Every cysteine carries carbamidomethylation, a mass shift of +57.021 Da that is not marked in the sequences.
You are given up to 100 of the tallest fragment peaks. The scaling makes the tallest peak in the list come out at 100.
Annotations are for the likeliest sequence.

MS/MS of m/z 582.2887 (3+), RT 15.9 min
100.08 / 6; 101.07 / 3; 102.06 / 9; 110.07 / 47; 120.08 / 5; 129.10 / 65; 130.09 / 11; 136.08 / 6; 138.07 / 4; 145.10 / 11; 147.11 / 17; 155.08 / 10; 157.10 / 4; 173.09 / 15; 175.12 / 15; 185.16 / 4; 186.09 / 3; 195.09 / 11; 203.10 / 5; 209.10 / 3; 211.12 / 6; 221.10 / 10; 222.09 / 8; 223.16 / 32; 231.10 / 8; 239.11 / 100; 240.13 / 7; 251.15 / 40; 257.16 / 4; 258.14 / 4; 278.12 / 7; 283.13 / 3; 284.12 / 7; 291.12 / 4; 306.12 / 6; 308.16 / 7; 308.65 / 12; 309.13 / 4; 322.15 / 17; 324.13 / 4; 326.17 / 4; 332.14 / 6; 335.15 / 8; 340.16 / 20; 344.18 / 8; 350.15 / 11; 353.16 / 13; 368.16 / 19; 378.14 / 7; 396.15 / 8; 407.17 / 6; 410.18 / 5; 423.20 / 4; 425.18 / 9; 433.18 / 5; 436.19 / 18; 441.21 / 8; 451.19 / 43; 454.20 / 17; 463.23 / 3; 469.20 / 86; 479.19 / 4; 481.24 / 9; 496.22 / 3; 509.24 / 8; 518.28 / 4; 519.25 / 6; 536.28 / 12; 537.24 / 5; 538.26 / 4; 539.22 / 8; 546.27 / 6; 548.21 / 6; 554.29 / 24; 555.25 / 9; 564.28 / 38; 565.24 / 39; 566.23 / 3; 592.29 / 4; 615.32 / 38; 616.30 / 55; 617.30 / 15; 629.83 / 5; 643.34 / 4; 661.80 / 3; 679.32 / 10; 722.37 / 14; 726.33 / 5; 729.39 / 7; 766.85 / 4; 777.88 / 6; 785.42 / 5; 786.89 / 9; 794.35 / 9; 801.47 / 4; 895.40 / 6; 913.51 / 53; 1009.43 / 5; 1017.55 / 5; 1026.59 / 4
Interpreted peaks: 469.20 [b(5)-H2O] | 616.30 [y(6)] | 175.12 [y(1)] | 173.09 [b(2)] | 722.37 [y(14)²⁺] | 308.65 [y(6)²⁺] | 145.10 [a(2)] | 155.08 [b(2)-H2O] | 102.06 [imm. E] | 786.89 [y(15)²⁺] | 284.12 [b(3)-H2O] | 729.39 [y(7)] | 519.25 [y(5)] | 777.88 [y(15)-H2O²⁺] | 629.83 [y(12)²⁺] | 101.07 [imm. Q]
Candidates, best first:
* ATEGQGSEQKIPGATN(+0.98)R (moderate, 80%)
* none of these (very weak, 20%)
Precursor neutral mass: 1743.844 Da

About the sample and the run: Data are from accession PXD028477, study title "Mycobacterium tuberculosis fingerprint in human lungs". Species listed for the study: Homo sapiens and Mycobacterium tuberculosis H37Rv. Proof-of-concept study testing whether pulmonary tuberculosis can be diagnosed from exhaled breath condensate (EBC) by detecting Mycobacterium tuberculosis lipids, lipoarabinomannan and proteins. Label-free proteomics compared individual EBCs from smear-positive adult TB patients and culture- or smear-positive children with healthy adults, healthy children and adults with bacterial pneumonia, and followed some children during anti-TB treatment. Experimental condition: material: exhaled breath condensate; extract: total protein, trypsin digest. Protease: trypsin. The experiment used Q Exactive HF-X as its mass spectrometer.